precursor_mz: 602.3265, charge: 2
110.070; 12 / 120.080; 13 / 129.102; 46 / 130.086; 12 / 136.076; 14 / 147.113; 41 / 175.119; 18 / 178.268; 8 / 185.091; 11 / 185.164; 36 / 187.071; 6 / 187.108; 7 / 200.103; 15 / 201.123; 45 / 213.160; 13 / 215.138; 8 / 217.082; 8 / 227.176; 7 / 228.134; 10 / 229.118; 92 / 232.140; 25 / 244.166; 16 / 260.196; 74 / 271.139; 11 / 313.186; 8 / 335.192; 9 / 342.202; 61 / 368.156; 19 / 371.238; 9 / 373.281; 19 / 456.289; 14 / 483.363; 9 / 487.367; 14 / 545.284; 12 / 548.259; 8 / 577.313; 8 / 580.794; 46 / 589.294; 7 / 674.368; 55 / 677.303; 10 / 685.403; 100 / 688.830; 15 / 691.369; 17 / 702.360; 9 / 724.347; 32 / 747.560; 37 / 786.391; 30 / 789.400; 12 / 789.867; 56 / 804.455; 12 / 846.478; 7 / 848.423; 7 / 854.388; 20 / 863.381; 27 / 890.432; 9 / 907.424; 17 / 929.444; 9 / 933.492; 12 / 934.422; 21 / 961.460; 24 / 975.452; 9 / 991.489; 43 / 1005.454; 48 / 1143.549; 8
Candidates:
* LVTTDPEISTK - secure
Mass error: -0.8 ppm
Source protein: Nuclear migration protein nudC (g.17563, A0A1B6G6G7)
Residues: 83-93
Fragment assignments: 129.10 y(1)-H2O; 130.09 y(1)-NH3; 147.11 y(1); 185.16 a(2); 213.16 b(2); 335.19 y(3); 577.31 y(5); 674.37 y(6); 789.40 y(7); 890.43 y(8); 991.49 y(9)

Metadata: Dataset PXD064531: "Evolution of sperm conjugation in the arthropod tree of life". Experimental condition: organism: Cuerna striata; material: spermatostyles (pooled from several males); extract: SDS-PAGE gel slice, in-gel tryptic digest; fraction: gel slice 3. Enzymatic digestion was performed using trypsin. Spectra from Orbitrap Fusion Lumos.